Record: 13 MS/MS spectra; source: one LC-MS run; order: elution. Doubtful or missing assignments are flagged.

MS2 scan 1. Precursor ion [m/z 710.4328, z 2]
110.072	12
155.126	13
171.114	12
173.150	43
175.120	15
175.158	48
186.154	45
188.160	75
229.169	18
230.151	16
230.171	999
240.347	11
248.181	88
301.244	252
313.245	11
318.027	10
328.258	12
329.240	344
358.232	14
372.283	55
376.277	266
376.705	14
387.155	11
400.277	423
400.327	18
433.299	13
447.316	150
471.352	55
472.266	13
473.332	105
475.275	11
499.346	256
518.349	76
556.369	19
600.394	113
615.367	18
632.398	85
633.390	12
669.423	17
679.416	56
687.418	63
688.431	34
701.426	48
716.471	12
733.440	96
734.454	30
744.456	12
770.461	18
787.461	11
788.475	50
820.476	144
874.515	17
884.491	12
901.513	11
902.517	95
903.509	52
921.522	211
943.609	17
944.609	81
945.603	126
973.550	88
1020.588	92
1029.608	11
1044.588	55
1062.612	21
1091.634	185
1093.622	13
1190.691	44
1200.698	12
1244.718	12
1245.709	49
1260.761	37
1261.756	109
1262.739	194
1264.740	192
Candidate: no confident match

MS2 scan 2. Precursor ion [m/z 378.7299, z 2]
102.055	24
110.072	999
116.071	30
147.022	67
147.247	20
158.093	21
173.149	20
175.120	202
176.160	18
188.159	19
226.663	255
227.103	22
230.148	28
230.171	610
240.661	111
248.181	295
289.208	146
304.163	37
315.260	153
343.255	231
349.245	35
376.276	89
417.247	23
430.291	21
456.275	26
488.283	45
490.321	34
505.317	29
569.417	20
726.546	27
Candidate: no confident match

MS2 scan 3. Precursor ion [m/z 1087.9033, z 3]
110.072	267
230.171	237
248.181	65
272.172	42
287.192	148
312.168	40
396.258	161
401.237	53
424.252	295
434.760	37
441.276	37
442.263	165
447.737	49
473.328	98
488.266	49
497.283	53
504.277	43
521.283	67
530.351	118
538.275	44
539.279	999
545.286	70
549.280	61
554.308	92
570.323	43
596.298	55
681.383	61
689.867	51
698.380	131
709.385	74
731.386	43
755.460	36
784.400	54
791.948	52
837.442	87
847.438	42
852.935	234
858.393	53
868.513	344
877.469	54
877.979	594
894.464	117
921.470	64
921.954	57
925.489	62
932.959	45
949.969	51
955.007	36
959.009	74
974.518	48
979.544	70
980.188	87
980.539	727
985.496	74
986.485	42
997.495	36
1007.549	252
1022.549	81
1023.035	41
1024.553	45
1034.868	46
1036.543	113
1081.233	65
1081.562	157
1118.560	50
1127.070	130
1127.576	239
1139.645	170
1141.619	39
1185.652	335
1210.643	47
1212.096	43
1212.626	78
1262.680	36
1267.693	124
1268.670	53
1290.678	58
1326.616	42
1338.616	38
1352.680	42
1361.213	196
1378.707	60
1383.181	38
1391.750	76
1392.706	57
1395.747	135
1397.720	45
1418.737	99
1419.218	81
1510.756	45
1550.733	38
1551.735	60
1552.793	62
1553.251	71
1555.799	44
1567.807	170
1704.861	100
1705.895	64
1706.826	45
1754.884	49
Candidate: unknown

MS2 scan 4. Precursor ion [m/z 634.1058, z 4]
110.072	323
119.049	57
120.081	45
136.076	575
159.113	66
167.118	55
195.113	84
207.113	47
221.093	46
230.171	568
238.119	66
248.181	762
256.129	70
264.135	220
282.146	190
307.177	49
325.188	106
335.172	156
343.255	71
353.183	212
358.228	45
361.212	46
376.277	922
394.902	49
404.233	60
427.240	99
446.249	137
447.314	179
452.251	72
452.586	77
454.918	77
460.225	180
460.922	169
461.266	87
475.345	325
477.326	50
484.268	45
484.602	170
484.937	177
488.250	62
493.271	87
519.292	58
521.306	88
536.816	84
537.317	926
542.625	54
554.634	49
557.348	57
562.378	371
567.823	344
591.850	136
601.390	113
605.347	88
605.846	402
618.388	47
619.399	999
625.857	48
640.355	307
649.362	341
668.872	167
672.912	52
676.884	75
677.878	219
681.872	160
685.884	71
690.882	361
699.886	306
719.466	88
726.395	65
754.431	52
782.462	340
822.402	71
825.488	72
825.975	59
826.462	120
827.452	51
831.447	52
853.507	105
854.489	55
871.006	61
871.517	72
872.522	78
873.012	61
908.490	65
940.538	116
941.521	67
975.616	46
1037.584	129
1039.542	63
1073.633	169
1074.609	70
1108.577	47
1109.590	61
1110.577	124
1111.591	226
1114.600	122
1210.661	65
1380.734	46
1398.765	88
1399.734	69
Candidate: none found

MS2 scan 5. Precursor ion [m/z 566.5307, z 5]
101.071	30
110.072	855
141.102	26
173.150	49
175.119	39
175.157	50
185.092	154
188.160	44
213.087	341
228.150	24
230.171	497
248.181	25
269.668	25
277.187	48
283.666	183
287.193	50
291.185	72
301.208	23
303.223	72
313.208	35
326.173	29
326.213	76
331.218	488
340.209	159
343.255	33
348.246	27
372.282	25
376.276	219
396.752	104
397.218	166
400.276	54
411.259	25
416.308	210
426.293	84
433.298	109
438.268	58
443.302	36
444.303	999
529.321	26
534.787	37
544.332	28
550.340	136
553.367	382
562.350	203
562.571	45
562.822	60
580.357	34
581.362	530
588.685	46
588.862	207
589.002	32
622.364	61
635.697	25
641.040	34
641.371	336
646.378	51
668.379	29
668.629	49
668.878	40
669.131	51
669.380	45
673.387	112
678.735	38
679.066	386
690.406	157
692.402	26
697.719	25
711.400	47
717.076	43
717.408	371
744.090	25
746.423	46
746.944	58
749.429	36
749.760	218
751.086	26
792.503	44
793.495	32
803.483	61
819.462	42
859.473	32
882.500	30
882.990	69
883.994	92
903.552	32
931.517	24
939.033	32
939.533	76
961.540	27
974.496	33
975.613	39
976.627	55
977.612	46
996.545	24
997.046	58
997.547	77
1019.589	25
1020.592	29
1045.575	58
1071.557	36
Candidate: no reliable match

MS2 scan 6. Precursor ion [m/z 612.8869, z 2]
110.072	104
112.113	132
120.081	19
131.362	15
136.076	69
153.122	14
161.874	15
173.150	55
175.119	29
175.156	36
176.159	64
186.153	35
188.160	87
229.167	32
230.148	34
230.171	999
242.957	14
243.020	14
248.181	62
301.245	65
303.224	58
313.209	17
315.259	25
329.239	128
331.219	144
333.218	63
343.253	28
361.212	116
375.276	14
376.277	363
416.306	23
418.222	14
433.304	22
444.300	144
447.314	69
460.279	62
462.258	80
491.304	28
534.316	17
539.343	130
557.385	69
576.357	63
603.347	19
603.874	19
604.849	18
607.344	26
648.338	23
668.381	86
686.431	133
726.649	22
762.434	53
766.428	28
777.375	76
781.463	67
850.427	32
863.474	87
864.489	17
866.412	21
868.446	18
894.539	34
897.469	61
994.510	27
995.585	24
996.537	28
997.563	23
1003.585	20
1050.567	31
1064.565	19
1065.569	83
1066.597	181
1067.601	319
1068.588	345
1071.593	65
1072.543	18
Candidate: none found

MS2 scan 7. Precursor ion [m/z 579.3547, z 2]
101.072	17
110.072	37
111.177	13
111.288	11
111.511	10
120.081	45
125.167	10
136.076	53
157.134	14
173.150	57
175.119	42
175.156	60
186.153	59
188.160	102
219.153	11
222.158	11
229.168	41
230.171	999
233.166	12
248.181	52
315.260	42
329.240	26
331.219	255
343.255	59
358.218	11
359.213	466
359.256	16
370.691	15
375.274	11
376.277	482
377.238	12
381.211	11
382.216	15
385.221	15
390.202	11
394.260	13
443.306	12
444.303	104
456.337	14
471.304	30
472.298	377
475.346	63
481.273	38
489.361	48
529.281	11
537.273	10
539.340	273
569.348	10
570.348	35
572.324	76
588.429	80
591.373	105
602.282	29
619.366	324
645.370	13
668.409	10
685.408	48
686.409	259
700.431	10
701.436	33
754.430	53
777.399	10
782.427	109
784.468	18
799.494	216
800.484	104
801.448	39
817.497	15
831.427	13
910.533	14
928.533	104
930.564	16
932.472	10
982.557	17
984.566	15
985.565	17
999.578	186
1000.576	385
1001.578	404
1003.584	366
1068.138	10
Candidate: unassigned

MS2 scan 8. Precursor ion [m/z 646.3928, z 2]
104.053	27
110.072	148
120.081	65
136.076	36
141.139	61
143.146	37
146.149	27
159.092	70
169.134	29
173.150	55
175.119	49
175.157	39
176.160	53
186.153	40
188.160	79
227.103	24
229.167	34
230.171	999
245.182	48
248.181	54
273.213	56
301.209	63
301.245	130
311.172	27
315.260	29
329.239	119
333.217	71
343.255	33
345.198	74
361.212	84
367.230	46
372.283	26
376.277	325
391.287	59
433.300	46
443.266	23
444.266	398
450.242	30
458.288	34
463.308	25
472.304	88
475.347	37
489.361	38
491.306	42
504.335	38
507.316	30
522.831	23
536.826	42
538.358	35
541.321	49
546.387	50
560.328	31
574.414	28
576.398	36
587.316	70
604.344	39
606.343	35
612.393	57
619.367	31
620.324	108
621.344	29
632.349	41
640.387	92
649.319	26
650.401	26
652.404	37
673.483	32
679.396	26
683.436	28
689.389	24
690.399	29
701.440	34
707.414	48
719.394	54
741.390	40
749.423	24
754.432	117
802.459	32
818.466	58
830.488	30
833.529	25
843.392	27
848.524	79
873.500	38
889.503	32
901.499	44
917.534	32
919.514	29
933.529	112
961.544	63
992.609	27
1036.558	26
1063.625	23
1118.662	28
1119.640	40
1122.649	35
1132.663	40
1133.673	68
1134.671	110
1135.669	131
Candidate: unknown

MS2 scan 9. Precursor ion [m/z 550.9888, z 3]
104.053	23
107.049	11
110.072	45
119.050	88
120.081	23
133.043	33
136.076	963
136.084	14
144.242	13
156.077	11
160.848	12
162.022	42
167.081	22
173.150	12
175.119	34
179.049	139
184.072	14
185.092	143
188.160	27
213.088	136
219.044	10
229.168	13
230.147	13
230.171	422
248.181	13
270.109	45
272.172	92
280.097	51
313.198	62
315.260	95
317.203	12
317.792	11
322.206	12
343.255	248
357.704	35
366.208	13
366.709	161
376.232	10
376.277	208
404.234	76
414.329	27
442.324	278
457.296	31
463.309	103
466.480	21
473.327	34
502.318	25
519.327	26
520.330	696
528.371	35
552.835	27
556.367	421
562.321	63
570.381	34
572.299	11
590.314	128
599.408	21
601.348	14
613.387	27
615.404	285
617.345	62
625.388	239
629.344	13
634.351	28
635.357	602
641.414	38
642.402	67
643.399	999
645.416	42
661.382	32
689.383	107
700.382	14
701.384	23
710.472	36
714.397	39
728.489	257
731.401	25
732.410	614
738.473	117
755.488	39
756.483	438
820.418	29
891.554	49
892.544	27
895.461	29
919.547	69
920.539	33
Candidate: unknown

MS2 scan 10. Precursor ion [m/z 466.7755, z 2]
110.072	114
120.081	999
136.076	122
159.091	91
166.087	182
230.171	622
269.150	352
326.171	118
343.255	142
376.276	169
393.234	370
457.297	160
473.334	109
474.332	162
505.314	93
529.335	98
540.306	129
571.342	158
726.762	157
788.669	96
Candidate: unknown

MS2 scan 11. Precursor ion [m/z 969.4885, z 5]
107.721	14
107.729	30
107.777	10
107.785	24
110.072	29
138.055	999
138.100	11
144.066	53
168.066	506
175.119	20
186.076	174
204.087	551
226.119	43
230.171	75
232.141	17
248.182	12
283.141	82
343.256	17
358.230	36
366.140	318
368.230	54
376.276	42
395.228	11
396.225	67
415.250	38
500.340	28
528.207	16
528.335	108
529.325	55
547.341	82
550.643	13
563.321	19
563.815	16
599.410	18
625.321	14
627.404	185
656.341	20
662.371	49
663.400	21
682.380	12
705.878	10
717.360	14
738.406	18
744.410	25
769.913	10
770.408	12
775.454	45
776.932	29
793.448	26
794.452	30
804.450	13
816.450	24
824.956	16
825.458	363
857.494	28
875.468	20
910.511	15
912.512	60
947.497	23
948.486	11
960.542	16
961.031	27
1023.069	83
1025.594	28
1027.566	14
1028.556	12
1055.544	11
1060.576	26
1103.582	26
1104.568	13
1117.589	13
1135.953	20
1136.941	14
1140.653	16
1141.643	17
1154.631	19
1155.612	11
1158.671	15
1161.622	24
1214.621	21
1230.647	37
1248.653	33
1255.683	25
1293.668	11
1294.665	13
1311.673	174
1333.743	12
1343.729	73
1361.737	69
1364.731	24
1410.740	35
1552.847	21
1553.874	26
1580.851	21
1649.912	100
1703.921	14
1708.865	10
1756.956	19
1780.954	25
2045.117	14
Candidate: no reliable match

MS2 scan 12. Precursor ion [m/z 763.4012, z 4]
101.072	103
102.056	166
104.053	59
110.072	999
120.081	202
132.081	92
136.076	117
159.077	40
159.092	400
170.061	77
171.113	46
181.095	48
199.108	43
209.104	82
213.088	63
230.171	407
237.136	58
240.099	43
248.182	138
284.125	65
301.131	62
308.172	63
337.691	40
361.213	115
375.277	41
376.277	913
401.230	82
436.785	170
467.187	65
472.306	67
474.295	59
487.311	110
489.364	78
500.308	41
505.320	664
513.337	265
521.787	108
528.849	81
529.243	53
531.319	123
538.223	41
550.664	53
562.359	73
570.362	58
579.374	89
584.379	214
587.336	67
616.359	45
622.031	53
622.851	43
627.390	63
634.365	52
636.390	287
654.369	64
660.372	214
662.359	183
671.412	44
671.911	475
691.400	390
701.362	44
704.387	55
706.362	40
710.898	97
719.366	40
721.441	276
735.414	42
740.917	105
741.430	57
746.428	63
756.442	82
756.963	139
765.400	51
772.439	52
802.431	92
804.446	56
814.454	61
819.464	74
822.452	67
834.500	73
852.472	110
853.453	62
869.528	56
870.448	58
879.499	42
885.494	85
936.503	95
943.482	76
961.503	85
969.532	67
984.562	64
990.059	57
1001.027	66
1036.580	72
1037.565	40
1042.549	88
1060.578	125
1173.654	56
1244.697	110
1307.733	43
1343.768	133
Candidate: unassigned

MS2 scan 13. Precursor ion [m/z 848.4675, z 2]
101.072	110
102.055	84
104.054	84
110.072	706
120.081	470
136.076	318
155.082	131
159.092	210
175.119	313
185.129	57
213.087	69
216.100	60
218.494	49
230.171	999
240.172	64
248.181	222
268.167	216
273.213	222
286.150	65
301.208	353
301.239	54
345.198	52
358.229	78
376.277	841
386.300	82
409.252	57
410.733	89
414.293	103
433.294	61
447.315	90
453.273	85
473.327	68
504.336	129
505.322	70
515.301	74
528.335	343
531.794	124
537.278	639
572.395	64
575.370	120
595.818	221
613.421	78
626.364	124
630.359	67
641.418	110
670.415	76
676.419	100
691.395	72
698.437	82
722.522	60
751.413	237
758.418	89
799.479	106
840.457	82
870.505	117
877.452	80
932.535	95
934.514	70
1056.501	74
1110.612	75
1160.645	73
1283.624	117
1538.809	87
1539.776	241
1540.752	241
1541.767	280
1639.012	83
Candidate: unidentified

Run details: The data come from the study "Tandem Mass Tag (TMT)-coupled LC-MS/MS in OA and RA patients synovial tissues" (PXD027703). The sample comes from Homo sapiens. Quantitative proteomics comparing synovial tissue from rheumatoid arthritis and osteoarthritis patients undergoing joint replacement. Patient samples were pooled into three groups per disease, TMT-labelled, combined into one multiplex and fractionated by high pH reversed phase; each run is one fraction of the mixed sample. Synovial tissue lysed in SDT buffer (SDS, Tris, DTT), trypsin digestion, TMT labelling, high pH reversed-phase fractionation into fractions, LC-MS/MS on Q Exactive. The peptides come from proteins digested with trypsin. Mass spectrometer: Q Exactive. Fragmentation method: HCD.